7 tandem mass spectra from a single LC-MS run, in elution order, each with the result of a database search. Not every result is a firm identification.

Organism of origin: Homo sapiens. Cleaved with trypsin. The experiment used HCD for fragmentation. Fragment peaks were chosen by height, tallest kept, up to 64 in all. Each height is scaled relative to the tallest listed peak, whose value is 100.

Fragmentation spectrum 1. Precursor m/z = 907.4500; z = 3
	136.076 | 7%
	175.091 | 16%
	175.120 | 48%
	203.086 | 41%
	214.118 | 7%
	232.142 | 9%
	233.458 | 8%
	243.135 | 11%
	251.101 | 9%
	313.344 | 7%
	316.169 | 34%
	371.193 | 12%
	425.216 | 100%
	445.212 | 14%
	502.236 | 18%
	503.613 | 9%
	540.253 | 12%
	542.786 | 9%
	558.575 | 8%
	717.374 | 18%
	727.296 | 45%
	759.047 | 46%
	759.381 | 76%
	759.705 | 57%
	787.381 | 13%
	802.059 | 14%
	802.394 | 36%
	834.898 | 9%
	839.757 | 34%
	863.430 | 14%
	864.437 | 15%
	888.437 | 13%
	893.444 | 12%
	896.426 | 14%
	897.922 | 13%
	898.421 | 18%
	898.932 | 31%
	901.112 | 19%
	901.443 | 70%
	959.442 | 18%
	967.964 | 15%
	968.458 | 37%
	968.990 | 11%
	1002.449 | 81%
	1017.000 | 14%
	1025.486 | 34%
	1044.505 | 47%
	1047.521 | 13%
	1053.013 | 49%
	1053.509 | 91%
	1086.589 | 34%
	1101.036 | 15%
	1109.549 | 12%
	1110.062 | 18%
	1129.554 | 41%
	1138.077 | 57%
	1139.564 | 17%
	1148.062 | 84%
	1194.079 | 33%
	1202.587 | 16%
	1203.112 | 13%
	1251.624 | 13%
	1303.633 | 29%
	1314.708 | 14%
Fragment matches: {"136.076": "imm Y", "175.091": "a2", "175.120": "y1", "203.086": "b2", "243.135": "int. LE", "251.101": "int. YS", "316.169": "b3", "371.193": "int. ALEG", "425.216": "y3", "445.212": "b4", "502.236": "b5", "802.059": "y22^3+", "802.394": "y22^3+ isotope", "839.757": "y23^3+", "863.430": "y24^3+", "901.112": "precursor-H2O^3+", "901.443": "precursor-NH3^3+", "959.442": "y17-NH3^2+", "967.964": "y17^2+", "968.458": "y17^2+ isotope", "1044.505": "y19-NH3^2+", "1053.013": "y19^2+", "1053.509": "y19^2+ isotope", "1101.036": "y20-NH3^2+", "1109.549": "y20^2+", "1129.554": "y21-NH3^2+", "1138.077": "y21^2+", "1139.564": "b22-NH3^2+", "1148.062": "b22^2+", "1194.079": "y22-NH3^2+", "1202.587": "y22^2+"}
Possible peptides:
1. MALEGIGIGSGQLGFSRRYGEDYSR at M+1 (prob. 90%)
Mods: none
Molecular formula: C117H183N35O38S
Bond coverage: 9 of 24
Protein: Epsin-3 (EPN3, Q9H201)
Residues: 154-178
Species: Homo sapiens
Measured neutral mass: 2719.328 Da (M+1 peak)

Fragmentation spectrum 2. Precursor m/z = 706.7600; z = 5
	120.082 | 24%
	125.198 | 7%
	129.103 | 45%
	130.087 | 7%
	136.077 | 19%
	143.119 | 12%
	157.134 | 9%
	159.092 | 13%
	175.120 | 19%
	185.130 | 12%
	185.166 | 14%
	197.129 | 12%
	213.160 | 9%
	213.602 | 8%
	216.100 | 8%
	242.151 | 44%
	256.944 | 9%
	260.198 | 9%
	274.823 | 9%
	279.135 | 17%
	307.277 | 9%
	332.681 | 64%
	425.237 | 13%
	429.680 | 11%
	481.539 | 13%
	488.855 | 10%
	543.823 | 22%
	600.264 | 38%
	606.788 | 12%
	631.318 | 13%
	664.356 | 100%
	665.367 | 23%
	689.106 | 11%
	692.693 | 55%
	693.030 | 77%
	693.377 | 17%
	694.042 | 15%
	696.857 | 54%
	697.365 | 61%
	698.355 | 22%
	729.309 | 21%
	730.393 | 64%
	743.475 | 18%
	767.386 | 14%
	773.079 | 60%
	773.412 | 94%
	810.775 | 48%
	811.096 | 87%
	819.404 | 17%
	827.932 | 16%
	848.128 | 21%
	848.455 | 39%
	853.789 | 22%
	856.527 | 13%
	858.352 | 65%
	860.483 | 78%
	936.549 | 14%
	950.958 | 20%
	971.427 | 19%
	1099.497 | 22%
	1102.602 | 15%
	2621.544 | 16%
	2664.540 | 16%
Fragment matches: {"157.134": "int. LA-CO", "175.120": "y1", "185.130": "int. LA", "197.129": "int. PV", "242.151": "int. LQ", "332.681": "y6^2+", "600.264": "b6", "631.318": "y17^3+", "664.356": "y6", "692.693": "y19^3+", "693.030": "y19^3+ isotope", "729.309": "b7", "730.393": "y20^3+", "773.412": "y21^3+", "811.096": "y22^3+", "853.789": "y23^3+", "858.352": "b8", "860.483": "y8", "971.427": "b9", "1099.497": "b10"}
Possible peptides:
1. PQTSGEEELQLQ[+0.9840]LALAMSREEAEKPVPPASHR (prob. 50%)
2. PQTSGEEELQLQLALAMSREEAEKPVPPASHR at M+1 (prob. 40%)
Protein: Epsin-3 (EPN3, Q9H201)
Residues: 204-235
Species: Homo sapiens
Measured neutral mass: 3528.764 Da

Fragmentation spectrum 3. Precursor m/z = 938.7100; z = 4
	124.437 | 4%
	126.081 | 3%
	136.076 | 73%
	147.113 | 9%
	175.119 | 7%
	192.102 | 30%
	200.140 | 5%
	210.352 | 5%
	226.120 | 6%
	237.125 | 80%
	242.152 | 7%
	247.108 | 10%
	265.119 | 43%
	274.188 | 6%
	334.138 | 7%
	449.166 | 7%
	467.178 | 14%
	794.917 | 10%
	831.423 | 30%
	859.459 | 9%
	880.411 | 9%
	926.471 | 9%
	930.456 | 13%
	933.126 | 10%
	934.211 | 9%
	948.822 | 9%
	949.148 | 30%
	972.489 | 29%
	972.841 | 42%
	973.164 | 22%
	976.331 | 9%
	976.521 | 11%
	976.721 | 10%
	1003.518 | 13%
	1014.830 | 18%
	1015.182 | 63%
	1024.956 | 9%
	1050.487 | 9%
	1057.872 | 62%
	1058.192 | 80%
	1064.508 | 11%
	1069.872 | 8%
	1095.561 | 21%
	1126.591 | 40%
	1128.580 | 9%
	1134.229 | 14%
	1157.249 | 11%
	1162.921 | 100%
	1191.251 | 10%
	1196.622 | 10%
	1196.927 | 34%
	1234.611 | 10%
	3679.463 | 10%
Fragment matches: {"136.076": "imm Y", "147.113": "y1", "226.120": "int. PQ", "237.125": "a2", "242.152": "int. LQ", "247.108": "b2-H2O", "265.119": "b2", "334.138": "b3-H2O", "449.166": "b4-H2O", "467.178": "b4", "794.917": "y14^2+", "934.211": "precursor-NH3^4+", "1014.830": "y27^3+", "1050.487": "y9", "1057.872": "y28^3+", "1064.508": "b9", "1095.561": "y29^3+", "1128.580": "y20-H2O^2+", "1162.921": "y31^3+", "1234.611": "y11"}
Possible peptides:
1. YTSDLEQARPQTSGEEELQLQLALAMSREEAEK at M+1 (prob. 60%)
2. YTSDLEQARPQTSGEEELQ[+0.9840]LQLALAMSREEAEK (prob. 20%)
3. YTSDLEQARPQ[+0.9840]TSGEEELQLQLALAMSREEAEK (prob. 5%)
Protein: Epsin-3 (EPN3, Q9H201)
Residues: 195-227
Species: Homo sapiens
Measured neutral mass: 3750.811 Da (M+1 peak)

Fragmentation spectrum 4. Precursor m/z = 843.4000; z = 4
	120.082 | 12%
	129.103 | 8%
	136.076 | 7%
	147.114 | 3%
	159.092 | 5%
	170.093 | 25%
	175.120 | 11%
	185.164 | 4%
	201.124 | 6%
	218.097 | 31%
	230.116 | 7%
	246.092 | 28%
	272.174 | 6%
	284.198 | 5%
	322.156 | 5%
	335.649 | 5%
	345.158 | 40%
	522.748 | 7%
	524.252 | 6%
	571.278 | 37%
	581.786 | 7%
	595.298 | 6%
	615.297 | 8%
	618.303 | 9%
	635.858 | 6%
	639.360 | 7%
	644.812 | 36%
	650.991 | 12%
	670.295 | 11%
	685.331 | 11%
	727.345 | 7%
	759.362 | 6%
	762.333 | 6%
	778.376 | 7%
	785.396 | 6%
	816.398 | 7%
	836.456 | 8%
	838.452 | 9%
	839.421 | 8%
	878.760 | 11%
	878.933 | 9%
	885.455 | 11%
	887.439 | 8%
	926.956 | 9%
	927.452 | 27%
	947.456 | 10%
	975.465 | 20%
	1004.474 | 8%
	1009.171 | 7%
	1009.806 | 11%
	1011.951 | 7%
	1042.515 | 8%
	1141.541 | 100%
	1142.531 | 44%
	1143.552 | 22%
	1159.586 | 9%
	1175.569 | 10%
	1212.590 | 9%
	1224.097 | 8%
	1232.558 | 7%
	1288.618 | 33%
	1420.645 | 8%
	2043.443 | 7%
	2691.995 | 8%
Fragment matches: {"120.082": "imm F", "136.076": "imm Y", "159.092": "imm W", "175.120": "y1", "201.124": "int. VT", "218.097": "a2", "230.116": "int. TQ", "246.092": "b2", "335.649": "y5^2+", "345.158": "b3", "522.748": "y8^2+", "571.278": "y9^2+", "618.303": "y16^3+", "644.812": "y10^2+", "670.295": "y5", "816.398": "y21^3+", "926.956": "y16^2+", "927.452": "y16^2+ isotope", "975.465": "y17^2+", "1141.541": "y9", "1175.569": "y20^2+", "1224.097": "y21^2+", "1288.618": "y10", "1420.645": "b11"}
Possible peptides:
1. NMVTQYWPDREPPPGEAIFPFNIHENDR at M+1 (prob. 85%)
2. NMVTQ[+0.9840]YWPDREPPPGEAIFPFNIHENDR (prob. 5%)
Mods: none
Molecular formula: C152H217N41O45S
Bond coverage: 11 of 27
Protein: Importin-8 (IPO8, O15397)
Residues: 62-89
Species: Homo sapiens
Measured neutral mass: 3369.571 Da (M+1 peak)

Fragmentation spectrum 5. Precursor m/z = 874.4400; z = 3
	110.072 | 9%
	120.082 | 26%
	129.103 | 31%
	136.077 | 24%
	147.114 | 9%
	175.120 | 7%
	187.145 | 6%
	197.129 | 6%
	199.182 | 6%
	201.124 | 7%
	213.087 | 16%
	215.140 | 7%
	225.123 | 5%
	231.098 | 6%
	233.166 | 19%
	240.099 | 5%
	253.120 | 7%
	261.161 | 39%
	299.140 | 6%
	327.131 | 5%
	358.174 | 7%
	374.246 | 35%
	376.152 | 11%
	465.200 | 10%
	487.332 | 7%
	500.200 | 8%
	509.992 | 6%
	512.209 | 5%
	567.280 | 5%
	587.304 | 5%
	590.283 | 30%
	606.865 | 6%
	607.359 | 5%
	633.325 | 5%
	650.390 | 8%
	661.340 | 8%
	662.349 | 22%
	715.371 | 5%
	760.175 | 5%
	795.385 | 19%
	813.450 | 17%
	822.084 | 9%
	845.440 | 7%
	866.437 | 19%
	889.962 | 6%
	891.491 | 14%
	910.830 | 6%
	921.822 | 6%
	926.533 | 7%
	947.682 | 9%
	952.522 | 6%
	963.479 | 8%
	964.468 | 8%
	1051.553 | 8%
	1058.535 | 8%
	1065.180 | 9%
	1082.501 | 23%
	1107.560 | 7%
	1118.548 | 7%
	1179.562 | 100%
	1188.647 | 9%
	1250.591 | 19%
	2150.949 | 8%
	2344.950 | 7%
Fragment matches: {"120.082": "imm F", "129.103": "y1-H2O", "136.077": "imm Y", "147.114": "y1", "201.124": "int. IS", "213.087": "int. TQ[+0.9840]-H2O", "231.098": "int. TQ[+0.9840]", "233.166": "a2", "261.161": "b2", "374.246": "b3", "487.332": "b4", "500.200": "int. PSEAD", "567.280": "y4", "590.283": "y10^2+", "650.390": "b5", "662.349": "y5-H2O", "795.385": "y6", "813.450": "b6", "866.437": "y7", "926.533": "b7", "1082.501": "y9", "1179.562": "y10", "1250.591": "y11"}
Possible peptides:
1. LFLIYYISTQ[+0.9840]QAPSEADLEQYK (prob. 50%)
2. LFLIYYISTQQ[+0.9840]APSEADLEQYK (prob. 35%)
3. LFLIYYISTQQAPSEADLEQYK at M+1 (prob. 10%)
Protein: Sec1 family domain-containing protein 1 (SCFD1, Q8WVM8)
Residues: 456-477
Species: Homo sapiens
Measured neutral mass: 2620.298 Da

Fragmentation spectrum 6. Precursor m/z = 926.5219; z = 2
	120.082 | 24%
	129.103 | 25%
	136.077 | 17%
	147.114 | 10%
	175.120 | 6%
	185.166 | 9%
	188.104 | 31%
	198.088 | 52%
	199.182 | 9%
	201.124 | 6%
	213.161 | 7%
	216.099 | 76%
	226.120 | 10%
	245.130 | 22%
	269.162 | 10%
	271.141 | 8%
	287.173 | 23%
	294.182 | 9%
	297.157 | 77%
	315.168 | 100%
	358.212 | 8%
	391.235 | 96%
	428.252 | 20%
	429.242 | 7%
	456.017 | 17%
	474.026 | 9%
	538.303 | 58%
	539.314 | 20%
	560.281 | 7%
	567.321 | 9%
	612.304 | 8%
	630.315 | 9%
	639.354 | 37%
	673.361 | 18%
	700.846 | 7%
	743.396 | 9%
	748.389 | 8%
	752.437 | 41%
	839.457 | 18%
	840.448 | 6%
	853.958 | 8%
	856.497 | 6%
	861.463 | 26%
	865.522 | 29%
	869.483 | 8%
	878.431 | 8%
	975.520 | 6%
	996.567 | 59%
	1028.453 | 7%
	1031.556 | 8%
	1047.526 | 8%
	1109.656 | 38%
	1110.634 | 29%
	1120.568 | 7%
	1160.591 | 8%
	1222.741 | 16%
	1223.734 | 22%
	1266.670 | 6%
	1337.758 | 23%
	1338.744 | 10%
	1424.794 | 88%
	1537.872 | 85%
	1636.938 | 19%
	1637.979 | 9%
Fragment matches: {"120.082": "imm F", "129.103": "y1-H2O", "147.114": "y1", "185.166": "int. VI-CO", "188.104": "a2", "198.088": "b2-H2O", "201.124": "int. TV", "213.161": "int. VI", "216.099": "b2", "245.130": "int. FP", "287.173": "a3", "294.182": "y2", "297.157": "b3-H2O", "315.168": "b3", "391.235": "y3", "428.252": "b4", "538.303": "y4", "612.304": "b6-H2O", "630.315": "b6", "639.354": "y5", "743.396": "b7", "752.437": "y6", "839.457": "b8-NH3", "865.522": "y7", "996.567": "y8", "1109.656": "y9", "1222.741": "y10", "1223.734": "y10 isotope", "1337.758": "y11", "1424.794": "y12", "1537.872": "y13", "1636.938": "y14"}
Possible peptides:
1. NTVISDLLMILTFPFK (prob. 99%)
Mods: none
Molecular formula: C88H142N18O23S
Precursor mass error: +4.1 ppm
Bond coverage: 14 of 15
Protein: P2Y purinoceptor 12 (P2RY12, Q9H244)
Residues: 65-80
Species: Homo sapiens
Measured neutral mass: 1851.029 Da

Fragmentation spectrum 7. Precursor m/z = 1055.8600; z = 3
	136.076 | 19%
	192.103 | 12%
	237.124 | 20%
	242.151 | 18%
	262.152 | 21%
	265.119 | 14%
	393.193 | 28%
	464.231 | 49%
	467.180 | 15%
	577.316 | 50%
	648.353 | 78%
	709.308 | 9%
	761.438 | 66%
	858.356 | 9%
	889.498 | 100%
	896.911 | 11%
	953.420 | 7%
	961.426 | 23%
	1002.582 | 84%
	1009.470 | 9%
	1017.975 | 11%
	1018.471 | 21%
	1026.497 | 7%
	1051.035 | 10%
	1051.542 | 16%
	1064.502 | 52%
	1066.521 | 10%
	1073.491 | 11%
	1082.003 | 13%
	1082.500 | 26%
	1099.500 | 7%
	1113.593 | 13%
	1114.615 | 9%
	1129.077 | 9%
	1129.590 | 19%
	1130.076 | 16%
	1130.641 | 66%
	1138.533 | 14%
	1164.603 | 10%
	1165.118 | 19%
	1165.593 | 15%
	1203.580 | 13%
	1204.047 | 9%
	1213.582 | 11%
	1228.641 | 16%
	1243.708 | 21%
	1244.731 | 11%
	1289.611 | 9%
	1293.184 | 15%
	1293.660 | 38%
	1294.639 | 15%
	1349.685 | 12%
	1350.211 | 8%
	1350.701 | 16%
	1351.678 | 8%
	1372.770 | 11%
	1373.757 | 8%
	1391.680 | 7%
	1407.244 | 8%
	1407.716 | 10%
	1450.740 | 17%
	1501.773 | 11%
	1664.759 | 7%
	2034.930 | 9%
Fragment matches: {"136.076": "imm Y", "237.124": "a2", "242.151": "int. LQ", "262.152": "y2", "265.119": "b2", "393.193": "y3", "464.231": "y4", "467.180": "b4", "577.316": "y5", "648.353": "y6", "709.308": "b6", "761.438": "y7", "889.498": "y8", "896.911": "b16^2+", "961.426": "b17^2+", "1002.582": "y9", "1009.470": "b18-NH3^2+", "1017.975": "b18^2+", "1018.471": "b18^2+ isotope", "1051.035": "y19^2+", "1051.542": "y19^2+ isotope", "1064.502": "b9", "1073.491": "b19-NH3^2+", "1082.003": "b19^2+", "1082.500": "b19^2+ isotope", "1129.077": "y20^2+", "1130.641": "y10", "1138.533": "b20^2+", "1164.603": "y21^2+", "1228.641": "y22^2+", "1243.708": "y11", "1289.611": "b11", "1294.639": "b23^2+", "1349.685": "y24^2+", "1372.770": "y12", "1450.740": "y26^2+", "2034.930": "b18"}
Possible peptides:
1. YTSDLEQARPQTSGEEELQLQLALAMSR at M+1 (prob. 90%)
Mods: none
Molecular formula: C133H218N38O49S
Bond coverage: 18 of 27
Protein: Epsin-3 (EPN3, Q9H201)
Residues: 195-222
Species: Homo sapiens
Measured neutral mass: 3164.558 Da (M+1 peak)